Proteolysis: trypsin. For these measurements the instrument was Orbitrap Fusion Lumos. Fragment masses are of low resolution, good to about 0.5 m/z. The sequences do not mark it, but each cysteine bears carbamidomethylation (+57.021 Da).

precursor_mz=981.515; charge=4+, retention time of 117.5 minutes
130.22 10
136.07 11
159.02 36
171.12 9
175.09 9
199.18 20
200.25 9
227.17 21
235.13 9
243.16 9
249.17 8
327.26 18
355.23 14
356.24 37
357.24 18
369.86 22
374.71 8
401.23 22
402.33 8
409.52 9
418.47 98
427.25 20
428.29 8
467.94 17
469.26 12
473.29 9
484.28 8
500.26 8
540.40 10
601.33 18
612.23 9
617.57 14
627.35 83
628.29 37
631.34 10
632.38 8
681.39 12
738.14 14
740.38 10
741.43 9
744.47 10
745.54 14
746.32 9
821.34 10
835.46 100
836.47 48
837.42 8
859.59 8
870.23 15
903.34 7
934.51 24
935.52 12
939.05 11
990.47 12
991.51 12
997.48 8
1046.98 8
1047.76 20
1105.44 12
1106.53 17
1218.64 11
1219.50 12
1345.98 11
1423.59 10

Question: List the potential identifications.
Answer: {"VAVTELAHIVDETLAANNLDRSELDWLVPHQANLR": "99%"}

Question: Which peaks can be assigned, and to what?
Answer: 835.46 (y7), 418.47 (y7++), 836.47 (y7 M+1), 159.02 (imm W), 934.51 (y8 or b9), 369.86 (y6++), 601.33 (y5), 467.94 (b9++ or y8++), 617.57 (y10++), 1218.64 (y32+++), 1345.98 (b25++), 821.34 (b8 or b23+++), 473.29 (y4), 175.09 (y1), 171.12 (b2), 500.26 (b5)

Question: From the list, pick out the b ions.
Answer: b2, b5 and b25.